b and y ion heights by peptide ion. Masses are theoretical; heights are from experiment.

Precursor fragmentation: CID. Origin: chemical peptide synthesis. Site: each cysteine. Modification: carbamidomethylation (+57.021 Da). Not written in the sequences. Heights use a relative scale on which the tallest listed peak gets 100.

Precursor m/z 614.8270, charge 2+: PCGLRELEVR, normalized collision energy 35
- (955.4666 100) b8
- (274.1874 62) y2
- (1054.5350 26) b9
- (584.2973 18) b5
- (516.3140 12) y4
- (486.2853 10) y8^2
- (566.3006 9) y9^2
- (175.1190 8) y1
- (713.3399 8) b6
- (826.4240 7) b7
- (478.2369 6) b8^2
- (527.7711 5) b9^2
- (401.2325 5) y6^2
- (645.3566 5) y5
- (357.1736 4) b6^2
- (428.1962 4) b4
- (258.0907 4) b2
- (315.1122 3) b3
- (403.2299 2) y3
- (323.1819 1) y5^2
- (801.4577 1) y6
- (971.5632 1) y8
- (914.5418 1) y7
- (1131.5939 1) y9

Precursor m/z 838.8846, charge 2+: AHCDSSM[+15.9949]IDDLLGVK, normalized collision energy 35
- (1468.6658 100) y13
- (1308.6351 39) y12
- (803.3660 36) y14^2
- (644.3978 35) y6
- (1193.6083 29) y11
- (529.3708 29) y5
- (759.4247 27) y7
- (1148.3983 27) b10
- (1033.3713 24) b9
- (918.3444 23) b8
- (872.5088 21) y8
- (1106.5762 21) y10
- (1374.5664 20) b12
- (734.8365 18) y13^2
- (805.2604 16) b7
- (484.1609 15) b4
- (369.1339 15) b3
- (716.2976 14) b13^2
- (1019.5442 14) y9
- (1530.6562 13) b14
- (571.1929 12) b5
- (303.2027 11) y3
- (1261.4824 9) b11
- (765.8318 9) b14^2
- (416.2867 8) y4
- (658.2250 6) b6
- (1431.5879 6) b13
- (687.7869 2) b12^2
- (574.7028 2) b10^2
- (597.3077 1) y11^2
- (246.1812 1) y2
- (517.1893 1) b9^2
- (403.1338 1) b7^2
- (459.6758 1) b8^2
- (631.2448 1) b11^2
- (380.2160 1) y7^2

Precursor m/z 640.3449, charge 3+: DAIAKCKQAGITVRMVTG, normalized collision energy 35
- (810.4396 100) y15^2
- (763.4131 87) y7
- (871.9738 81) b16^2
- (578.8108 47) b11^2
- (774.9211 43) y14^2
- (630.8583 39) y12^2
- (933.5186 38) y9
- (866.9817 27) y16^2
- (710.8736 26) y13^2
- (787.4131 22) b7
- (1004.5557 22) y10
- (876.4971 20) y8
- (662.3654 20) y6
- (300.1554 20) b3
- (822.4396 19) b15^2
- (563.2970 19) y5
- (629.3347 14) b12^2
- (493.7580 12) b9^2
- (566.8108 11) y11^2
- (371.1925 11) b4
- (458.2395 8) b8^2
- (659.3181 8) b6
- (756.9194 8) b14^2
- (678.8688 7) b13^2
- (522.2687 6) b10^2
- (922.4977 5) b17^2
- (499.2875 4) b5
- (986.5088 4) b9
- (187.0713 4) b2
- (915.4717 4) b8
- (382.2102 3) y7^2
- (407.1959 3) y4
- (1132.6143 3) y11
- (902.5002 3) y17^2
- (467.2629 2) y9^2
- (282.1521 2) y5^2
- (394.2102 2) b7^2
- (276.1554 1) y3
- (1043.5303 1) b10
- (330.1627 1) b6^2
- (1156.6143 1) b11
- (1260.7092 1) y12
- (250.1474 1) b5^2
- (1420.7399 1) y13
- (1356.7303 1) b13

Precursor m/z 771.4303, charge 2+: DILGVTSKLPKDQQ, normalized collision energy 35
- (615.3097 100) y5
- (927.5510 75) b9
- (1044.5684 65) y9
- (728.3937 39) y6
- (657.3748 33) y12^2
- (943.5208 24) y8
- (600.8328 23) y11^2
- (399.2238 19) b4
- (713.9169 18) y13^2
- (698.3958 16) b13^2
- (1200.6583 16) y11
- (856.4887 15) y7
- (1267.7256 15) b12
- (498.2922 12) b5
- (599.3399 10) b6
- (814.4669 10) b8
- (1152.6987 8) b11
- (634.3665 6) b12^2
- (518.2569 5) y4
- (522.7878 5) y9^2
- (572.3220 4) y10^2
- (1143.6368 4) y10
- (686.3719 4) b7
- (390.1619 4) y3
- (1024.6038 4) b10
- (342.2024 4) b3
- (1395.7842 3) b13
- (229.1183 3) b2
- (275.1350 3) y2
- (1313.7423 2) y12
- (428.7480 1) y7^2
- (472.2640 1) y8^2
- (464.2791 1) b9^2
- (407.7371 1) b8^2

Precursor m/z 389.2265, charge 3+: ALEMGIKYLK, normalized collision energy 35
- (491.2755 100) y8^2
- (547.8176 18) y9^2
- (185.1284 10) b2
- (361.2340 6) y6^2
- (372.2097 4) b7^2
- (426.7542 3) y7^2
- (147.1128 2) y1
- (502.2330 2) b5
- (276.1812 2) y4^2
- (314.1711 2) b3
- (510.2834 1) b9^2
- (332.7232 1) y5^2
- (260.1969 1) y2
- (445.2115 1) b4
- (423.2602 1) y3
- (453.7413 1) b8^2
- (551.3552 1) y4
- (721.4607 1) y6
- (664.4392 1) y5
- (615.3171 1) b6
- (906.4753 1) b8

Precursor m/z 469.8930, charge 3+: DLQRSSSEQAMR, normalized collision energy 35
- (590.2804 100) y10^2
- (452.2120 48) b8^2
- (377.1966 45) y3
- (505.2551 37) y4
- (526.2511 29) y9^2
- (516.2413 24) b9^2
- (229.1183 17) b2
- (306.1594 16) y2
- (361.1685 14) y6^2
- (551.7598 14) b10^2
- (721.3298 13) y6
- (634.2977 12) y5
- (448.2005 11) y8^2
- (687.3420 10) b6
- (344.1747 10) b6^2
- (617.2800 9) b11^2
- (387.6907 9) b7^2
- (404.6845 9) y7^2
- (175.1190 9) y1
- (774.3741 6) b7
- (357.1768 5) b3
- (317.6525 5) y5^2
- (253.1312 5) y4^2
- (513.2780 5) b4
- (903.4166 5) b8
- (600.3100 5) b5
- (300.6586 4) b5^2
- (808.3618 3) y7
- (257.1426 2) b4^2
- (895.3938 1) y8
- (1102.5123 1) b10
- (189.1019 1) y3^2
- (1031.4752 1) b9

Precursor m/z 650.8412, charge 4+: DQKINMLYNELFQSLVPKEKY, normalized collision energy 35
- (879.4590 100) y14^2
- (797.9274 82) y13^2
- (619.8426 62) y10^2
- (676.3846 53) y11^2
- (740.9059 25) y12^2
- (560.7764 23) b9^2
- (730.3552 22) b6
- (382.2211 19) y6^2
- (503.7549 18) b8^2
- (625.2977 17) b10^2
- (843.4393 14) b7
- (422.2233 13) b7^2
- (546.3084 13) y9^2
- (599.3148 12) b5
- (624.3365 11) y15^3
- (413.5642 10) y10^3
- (482.2791 10) y8^2
- (532.2874 9) y13^3
- (567.3137 9) y4
- (681.8397 9) b11^2
- (786.4240 9) y19^3
- (664.3665 8) y5
- (1006.5026 8) b8
- (919.4613 8) b15^2
- (763.4349 7) y6
- (586.6418 7) y14^3
- (819.4033 7) b13^2
- (862.9193 6) b14^2
- (244.0928 6) b2
- (310.1761 6) y2
- (668.0167 5) y16^3
- (439.2187 5) y3
- (876.5189 4) y7
- (936.0011 4) y15^2
- (1120.5455 4) b9
- (494.2730 4) y12^3
- (365.6812 4) b6^2
- (764.3962 3) b19^3
- (372.1878 3) b3
- (485.2718 3) b4
- (807.0945 3) b20^3
- (451.2589 2) y11^3
- (743.7256 2) y18^3
- (243.1396 2) b4^2
- (321.8552 2) y8^3
- (829.1102 1) y20^3
- (1001.5214 1) y16^2
- (284.1605 1) y4^2
- (721.3820 1) b18^3
- (255.1498 1) y6^3
- (332.6869 1) y5^2
- (1058.5428 1) y17^2
- (963.5510 1) y8
- (292.8445 1) y7^3
- (1091.6095 1) y9
- (1249.5881 1) b10
- (300.1610 1) b5^2
- (1017.5219 1) b17^2
- (182.0812 1) y1
- (1238.6780 1) y10
- (706.0309 1) y17^3